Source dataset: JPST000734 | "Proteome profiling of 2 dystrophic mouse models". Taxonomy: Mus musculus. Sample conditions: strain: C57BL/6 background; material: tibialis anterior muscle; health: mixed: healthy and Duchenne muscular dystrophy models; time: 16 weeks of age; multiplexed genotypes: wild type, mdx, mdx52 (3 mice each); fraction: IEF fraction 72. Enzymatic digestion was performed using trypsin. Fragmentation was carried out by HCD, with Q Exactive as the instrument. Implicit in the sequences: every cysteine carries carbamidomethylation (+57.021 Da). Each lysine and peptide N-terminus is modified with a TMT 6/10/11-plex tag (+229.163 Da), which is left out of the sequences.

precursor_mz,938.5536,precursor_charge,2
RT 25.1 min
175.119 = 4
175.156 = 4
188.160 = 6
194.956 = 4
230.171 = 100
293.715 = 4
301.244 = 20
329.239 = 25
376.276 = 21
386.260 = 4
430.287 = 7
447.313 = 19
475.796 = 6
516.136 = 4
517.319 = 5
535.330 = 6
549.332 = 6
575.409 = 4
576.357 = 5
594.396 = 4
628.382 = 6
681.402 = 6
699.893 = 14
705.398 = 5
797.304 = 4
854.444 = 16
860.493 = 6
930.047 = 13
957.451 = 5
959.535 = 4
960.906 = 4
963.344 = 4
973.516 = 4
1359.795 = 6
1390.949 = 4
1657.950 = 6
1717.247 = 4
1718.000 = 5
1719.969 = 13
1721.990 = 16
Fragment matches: [(376.276, "y1"), (447.313, "y2"), (576.357, "y3"), (705.398, "y4"), (1359.795, "y8"), (329.239, "b1"), (430.287, "b2"), (517.319, "b3"), (301.244, "a1"), (930.047, "p-NH3^2+"), (230.171, "intact tag")]
Possible sequences:
  VTSPEKAEEAK (prob. 99%)
Modifications: only the fixed ones
Formula: C74[13C]12H145N16[15N]3O26
Calculated monoisotopic mass: 1875.0922 Da
Share of listed intensity explained: 57%
Bonds covered: 7 of 10
From protein: cAMP-regulated phosphoprotein 19 (Arpp19, P56212)
Organism: Mus musculus
Measured neutral mass: 1875.093 Da
Order taken from the database: P4-A7